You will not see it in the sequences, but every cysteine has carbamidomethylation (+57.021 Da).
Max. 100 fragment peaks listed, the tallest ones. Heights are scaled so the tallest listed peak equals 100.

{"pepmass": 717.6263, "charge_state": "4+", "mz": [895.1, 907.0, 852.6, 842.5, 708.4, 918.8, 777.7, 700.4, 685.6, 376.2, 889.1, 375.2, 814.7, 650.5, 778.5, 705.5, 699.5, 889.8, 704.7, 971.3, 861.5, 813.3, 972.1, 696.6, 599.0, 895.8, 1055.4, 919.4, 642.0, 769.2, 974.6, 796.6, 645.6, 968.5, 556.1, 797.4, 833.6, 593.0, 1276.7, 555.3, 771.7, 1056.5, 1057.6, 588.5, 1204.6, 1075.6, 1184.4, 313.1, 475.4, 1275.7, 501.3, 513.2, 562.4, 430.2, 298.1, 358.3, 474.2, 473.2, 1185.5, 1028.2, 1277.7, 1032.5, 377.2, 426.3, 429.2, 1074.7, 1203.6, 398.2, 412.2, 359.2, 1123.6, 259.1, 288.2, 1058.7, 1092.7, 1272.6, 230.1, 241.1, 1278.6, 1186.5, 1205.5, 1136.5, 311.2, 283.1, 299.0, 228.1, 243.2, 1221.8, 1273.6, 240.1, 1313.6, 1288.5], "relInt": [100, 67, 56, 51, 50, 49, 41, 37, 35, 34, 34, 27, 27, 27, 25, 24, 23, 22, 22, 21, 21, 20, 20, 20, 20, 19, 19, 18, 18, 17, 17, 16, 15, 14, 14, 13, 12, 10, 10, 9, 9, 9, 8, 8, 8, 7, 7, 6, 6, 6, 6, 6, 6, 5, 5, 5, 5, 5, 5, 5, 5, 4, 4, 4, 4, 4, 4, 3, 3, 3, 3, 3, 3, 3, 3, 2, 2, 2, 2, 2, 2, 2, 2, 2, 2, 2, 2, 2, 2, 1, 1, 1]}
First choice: IAQLEEELEEEQGNTELINDR[Label:13C(6)15N(4)]LK[Label:13C(6)15N(2)]K[Label:13C(6)15N(2)]
Posterior probability: 0.99
Mods: a heavy SILAC label on R21, a heavy SILAC label on K23 and a heavy SILAC label on K24
Elemental formula: C102[13C]18H201N25[15N]8O46
Theoretical neutral mass: 2866.4770 Da
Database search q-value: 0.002
From protein: Myosin-9 (MYH9, P35579)
Neutral mass: 2866.476 Da
Order not fixed by the main ion series: Q12-K24
Labelled peaks:
ion	m/z
y13^2	777.7
y14^2	842.5
y15^2	907.0
y16^2	971.3
y17^2	1028.2
y21^3	852.6
y22^3	895.1
y23^3	918.8
b3	313.1
b4	426.3
b5	555.3
b7	813.3
b9	1055.4
b10	1184.4
b11	1313.6
y14-H2O^2	833.6
y5 or y11^2	685.6
b9+i	1056.5
b10+i	1185.5

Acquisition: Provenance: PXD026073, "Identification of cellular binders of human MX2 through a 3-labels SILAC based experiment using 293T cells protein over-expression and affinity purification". The sample was sourced from Homo sapiens. Conditions of this sample: strain: 293T; material: cell lysate; extract: streptavidin affinity purification. Proteins were digested with trypsin. Recorded on LTQ Orbitrap Velos. Fragment m/z values are accurate only to about 0.5.